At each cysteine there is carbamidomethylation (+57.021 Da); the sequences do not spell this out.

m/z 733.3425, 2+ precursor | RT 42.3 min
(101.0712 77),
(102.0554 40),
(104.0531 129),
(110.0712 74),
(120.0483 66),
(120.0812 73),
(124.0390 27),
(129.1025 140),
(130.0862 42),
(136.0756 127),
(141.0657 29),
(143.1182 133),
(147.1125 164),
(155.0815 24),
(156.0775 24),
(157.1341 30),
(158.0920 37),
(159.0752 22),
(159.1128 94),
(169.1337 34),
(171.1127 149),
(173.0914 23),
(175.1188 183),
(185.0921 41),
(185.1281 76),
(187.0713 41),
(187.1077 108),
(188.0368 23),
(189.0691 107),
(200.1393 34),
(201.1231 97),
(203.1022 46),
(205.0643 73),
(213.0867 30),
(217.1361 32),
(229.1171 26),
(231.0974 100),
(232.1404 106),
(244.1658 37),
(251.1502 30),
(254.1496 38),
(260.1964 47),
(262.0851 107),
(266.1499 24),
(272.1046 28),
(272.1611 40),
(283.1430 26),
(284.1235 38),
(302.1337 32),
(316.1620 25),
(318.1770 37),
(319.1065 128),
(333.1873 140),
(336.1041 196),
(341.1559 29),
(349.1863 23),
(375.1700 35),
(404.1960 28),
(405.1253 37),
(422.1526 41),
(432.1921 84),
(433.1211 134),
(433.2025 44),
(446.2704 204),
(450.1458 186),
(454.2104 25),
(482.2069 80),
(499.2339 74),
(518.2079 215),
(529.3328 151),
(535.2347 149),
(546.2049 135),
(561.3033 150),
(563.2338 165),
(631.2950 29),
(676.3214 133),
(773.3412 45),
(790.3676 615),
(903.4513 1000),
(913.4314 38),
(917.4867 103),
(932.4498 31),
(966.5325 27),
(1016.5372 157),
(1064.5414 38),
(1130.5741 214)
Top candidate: M[Oxidation]GMNIINDDITGR (0.60); or MGM[Oxidation]NIINDDITGR (0.40)
Localization is not certain.
Observed mass: 1464.670 Da
Assigned peaks (top candidate):
- y8, 903.4513
- b7, 790.3676
- y10, 1130.5741
- y4, 446.2704
- b3, 336.1041
- b4, 450.1458
- y1, 175.1188
- b5, 563.2338
- y9, 1016.5372
- y5, 561.3033
- a5, 535.2347
- y3, 333.1873
- b5-17, 546.2049
- b4-17, 433.1211
- b6, 676.3214
- imm(M), 104.0531
- internal GM, 189.0691
- y2, 232.1404
- internal DI-28, 201.1231
- b5-64, 499.2339
- b2, 205.0643
- a1, 120.0483
- b7-17, 773.3412
- a4, 422.1526
- internal ITG, 272.1611
- internal ITG-18, 254.1496
- y1-17, 158.0920
- b2-64, 141.0657
- b3-64, 272.1046
- internal DI, 229.1171
- y3-17, 316.1620
- internal TG, 159.0752

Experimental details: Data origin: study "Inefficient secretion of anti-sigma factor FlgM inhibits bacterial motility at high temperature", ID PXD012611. This sample is of Escherichia coli origin. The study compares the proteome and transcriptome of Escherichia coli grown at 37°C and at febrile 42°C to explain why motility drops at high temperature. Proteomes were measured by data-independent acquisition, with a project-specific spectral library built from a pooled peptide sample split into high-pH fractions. Experimental condition: run type: fraction series; material: cells; pool: peptides of all growth temperatures (37°C and 42°C); extract: high pH reversed-phase peptide fraction. The digest was prepared with trypsin. Source instrument: Q Exactive.